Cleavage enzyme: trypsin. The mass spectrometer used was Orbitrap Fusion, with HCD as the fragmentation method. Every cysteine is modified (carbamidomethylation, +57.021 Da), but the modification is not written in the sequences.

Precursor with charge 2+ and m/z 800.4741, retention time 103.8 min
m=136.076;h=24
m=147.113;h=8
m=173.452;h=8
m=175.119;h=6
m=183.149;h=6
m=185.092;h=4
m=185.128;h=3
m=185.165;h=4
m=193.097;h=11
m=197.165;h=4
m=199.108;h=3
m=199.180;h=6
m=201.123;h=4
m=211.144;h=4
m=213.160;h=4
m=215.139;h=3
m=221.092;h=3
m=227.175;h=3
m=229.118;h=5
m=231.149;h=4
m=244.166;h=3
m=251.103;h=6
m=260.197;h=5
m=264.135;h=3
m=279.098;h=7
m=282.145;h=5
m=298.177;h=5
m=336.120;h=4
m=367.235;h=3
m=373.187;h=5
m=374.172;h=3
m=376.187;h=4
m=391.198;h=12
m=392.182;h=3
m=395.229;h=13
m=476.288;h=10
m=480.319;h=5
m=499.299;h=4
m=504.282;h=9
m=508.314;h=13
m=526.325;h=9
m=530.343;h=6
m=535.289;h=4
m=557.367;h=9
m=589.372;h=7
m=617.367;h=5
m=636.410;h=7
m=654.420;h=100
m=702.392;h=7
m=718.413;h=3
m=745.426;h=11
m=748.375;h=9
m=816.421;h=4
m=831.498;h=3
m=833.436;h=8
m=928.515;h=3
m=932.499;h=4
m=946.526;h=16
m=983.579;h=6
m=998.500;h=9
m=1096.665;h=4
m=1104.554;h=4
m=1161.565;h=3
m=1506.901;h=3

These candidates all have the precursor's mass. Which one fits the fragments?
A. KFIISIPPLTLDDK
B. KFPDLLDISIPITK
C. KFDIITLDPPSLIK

C
Matching b and y ions: 2 for A, 1 for B and 12 for C.

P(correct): 0.99
Ion assignments:
y1: 147.113
y2: 260.197
y5: 557.367
y6: 654.420
y9: 983.579
y10: 1096.665
b3: 391.198
b4: 504.282
b5: 617.367
b6: 718.413
b7: 831.498
b8: 946.526
y6-H2O: 636.410
b3-H2O: 373.187
b3-NH3: 374.172
b8-H2O: 928.515
a4: 476.288
a5: 589.372
int. PS: 185.092
int. II-CO: 199.180
int. SL: 201.123
int. IT: 215.139
int. II: 227.175
int. DI: 229.118
int. PPS-H2O: 264.135
int. PPS: 282.145
int. PSL: 298.177
int. FDI: 376.187
int. PPSL: 395.229
int. PPSLI: 508.314